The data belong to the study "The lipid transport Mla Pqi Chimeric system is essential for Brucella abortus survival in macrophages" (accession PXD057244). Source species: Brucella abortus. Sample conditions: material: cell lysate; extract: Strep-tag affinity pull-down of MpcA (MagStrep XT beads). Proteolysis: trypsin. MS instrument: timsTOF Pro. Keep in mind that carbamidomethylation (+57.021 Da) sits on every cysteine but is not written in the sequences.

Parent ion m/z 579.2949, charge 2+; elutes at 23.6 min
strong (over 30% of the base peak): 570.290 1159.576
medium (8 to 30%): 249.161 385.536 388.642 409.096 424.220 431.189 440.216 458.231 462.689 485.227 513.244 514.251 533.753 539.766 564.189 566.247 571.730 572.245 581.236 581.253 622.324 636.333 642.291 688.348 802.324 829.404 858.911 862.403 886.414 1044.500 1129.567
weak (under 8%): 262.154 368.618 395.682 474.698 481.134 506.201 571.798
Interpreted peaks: precursor-H2O++ 570.290, y9 1044.500, y3 424.220, b5 458.231, b5-H2O 440.216, y6 829.404, y7 886.414
Suggested sequence: LGTGEYLYNK [confident, 99%]
Modified residues: none | Elemental formula: C53H80N12O17 | Precursor mass error: -1.0 ppm | Explained intensity: 22% | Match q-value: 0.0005 | Protein: Peptide methionine sulfoxide reductase MsrB (msrB, Q577K9) | Protein's organism: Brucella abortus | Precursor neutral mass: 1156.575 Da